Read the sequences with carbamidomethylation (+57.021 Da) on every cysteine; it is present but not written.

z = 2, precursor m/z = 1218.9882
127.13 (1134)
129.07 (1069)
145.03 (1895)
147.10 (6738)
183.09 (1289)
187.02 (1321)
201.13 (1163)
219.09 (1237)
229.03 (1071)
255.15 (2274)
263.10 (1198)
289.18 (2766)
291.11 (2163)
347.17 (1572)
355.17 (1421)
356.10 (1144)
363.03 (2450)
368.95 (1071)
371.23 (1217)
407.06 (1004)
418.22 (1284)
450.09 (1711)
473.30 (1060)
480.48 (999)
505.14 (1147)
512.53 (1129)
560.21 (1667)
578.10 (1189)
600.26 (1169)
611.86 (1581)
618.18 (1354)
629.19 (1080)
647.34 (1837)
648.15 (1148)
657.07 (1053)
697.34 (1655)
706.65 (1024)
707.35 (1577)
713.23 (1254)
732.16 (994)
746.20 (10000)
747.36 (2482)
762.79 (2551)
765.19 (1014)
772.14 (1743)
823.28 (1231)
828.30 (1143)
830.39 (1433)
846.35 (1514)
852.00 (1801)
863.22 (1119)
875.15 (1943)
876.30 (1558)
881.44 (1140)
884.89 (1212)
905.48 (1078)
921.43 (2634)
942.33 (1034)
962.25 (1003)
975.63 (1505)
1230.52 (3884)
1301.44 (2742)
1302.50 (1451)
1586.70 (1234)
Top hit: CSDSQSWEGVAPEEEPCAENR
How sure: near certain, 99%
Mods: only the fixed ones
Chemical formula: C97H145N29O41S2
Calculated monoisotopic mass: 2435.9594 Da
Mass error: +1.0 ppm
Matched intensity: 35%
Backbone bonds with an ion: 10 of 20
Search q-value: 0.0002
Precursor neutral mass: 2435.962 Da
Ions assigned: y2 (289.18) | y3 (418.22) | y6 (746.20) | y7 (875.15) | y10 (1230.52) | y11 (1301.44) | y14 (1586.70) | b3 (363.03) | b4 (450.09) | b5 (578.10) | b5-H2O (560.21) | b6-H2O (647.34) | b8-H2O (962.25) | a7 (823.28) | y6 iso1 (747.36) | y11 iso1 (1302.50)

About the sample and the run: The sample was sourced from Mus musculus. Experimental condition: material: foetal testis; time: embryonic day 16.5; genotype: Spocd1 HA-tagged (Spocd1HA/+); treatment: benzonase; extract: anti-HA immunoprecipitation. Protease for the digest: trypsin. The peptide ions were fragmented by HCD; the mass spectrometer was Orbitrap Fusion Lumos. Fragment tolerance: 0.5 m/z.